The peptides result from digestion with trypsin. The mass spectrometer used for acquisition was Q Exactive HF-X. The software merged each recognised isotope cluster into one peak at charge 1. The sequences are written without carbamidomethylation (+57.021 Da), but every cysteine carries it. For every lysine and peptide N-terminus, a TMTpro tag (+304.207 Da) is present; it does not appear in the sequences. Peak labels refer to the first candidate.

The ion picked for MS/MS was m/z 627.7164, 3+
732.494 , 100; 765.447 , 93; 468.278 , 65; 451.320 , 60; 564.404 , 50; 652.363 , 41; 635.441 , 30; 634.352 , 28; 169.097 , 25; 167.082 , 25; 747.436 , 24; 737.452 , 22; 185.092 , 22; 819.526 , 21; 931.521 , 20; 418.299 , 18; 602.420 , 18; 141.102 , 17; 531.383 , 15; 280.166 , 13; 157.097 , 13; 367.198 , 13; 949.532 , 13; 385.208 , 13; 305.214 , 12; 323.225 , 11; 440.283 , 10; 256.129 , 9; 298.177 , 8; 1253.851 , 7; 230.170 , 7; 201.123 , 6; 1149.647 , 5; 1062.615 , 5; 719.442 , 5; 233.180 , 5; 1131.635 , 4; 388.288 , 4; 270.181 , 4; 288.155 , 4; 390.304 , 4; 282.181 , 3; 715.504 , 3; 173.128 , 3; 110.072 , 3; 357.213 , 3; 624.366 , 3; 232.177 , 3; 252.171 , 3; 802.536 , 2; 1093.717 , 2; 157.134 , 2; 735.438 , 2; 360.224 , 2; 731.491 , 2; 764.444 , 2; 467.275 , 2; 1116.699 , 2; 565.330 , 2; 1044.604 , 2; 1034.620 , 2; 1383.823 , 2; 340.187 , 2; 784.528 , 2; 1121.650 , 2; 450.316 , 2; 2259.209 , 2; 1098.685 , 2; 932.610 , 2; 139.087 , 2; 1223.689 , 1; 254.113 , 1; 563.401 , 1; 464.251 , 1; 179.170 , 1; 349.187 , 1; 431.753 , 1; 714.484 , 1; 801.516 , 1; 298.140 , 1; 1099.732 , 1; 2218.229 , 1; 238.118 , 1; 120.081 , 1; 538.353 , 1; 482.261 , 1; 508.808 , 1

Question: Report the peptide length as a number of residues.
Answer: It has 12 residues.

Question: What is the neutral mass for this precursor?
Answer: Using (m/z − 1.00728) × 3, the mass is 1880.127 Da.

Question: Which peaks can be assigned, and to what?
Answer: y1 = 451.32, y2 = 564.40, y3 = 635.44, y4 = 732.49, y5 = 819.53, y6 = 932.61, y8 = 1116.70, b1 = 468.28, b2 = 565.33, b3 = 652.36, b4 = 765.45, b6 = 949.53, b7 = 1062.62, b8 = 1149.65, y4-H2O = 714.48, y5-H2O = 801.52, y8-H2O = 1098.69, b3-H2O = 634.35, b4-H2O = 747.44, b6-H2O = 931.52, b7-H2O = 1044.60, b8-H2O = 1131.64, a1 = 440.28, a3 = 624.37, a4 = 737.45, a7 = 1034.62, a8 = 1121.65, internal-PA-CO = 141.10, internal-PS-CO = 157.10, internal-PS-H2O = 167.08, internal-PA = 169.10, internal-SL-CO = 173.13, internal-PS = 185.09, internal-SL = 201.12, internal-SPA-H2O = 238.12, internal-SPA = 256.13, internal-PSL-H2O = 280.17, internal-PAL = 282.18, internal-SLS = 288.16, internal-PSL = 298.18, internal-SLPS = 385.21, internal-PSLPS = 482.26, tag ion = 305.21

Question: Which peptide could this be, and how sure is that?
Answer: YPSLPSLSPALK
Confidence: high
Alternatives: none

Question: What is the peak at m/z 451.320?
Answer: It is y1 at m/z 451.320: the last residue (K), charge 1+.

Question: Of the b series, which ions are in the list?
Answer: b1, b2, b3, b4, b6, b7 and b8.

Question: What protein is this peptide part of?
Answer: Glycogen debranching enzyme (AGL, A0A9F2NVA4), residues 1052 to 1063.

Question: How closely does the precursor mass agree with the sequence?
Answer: The expected m/z is 627.7162, making the error +0.3 ppm.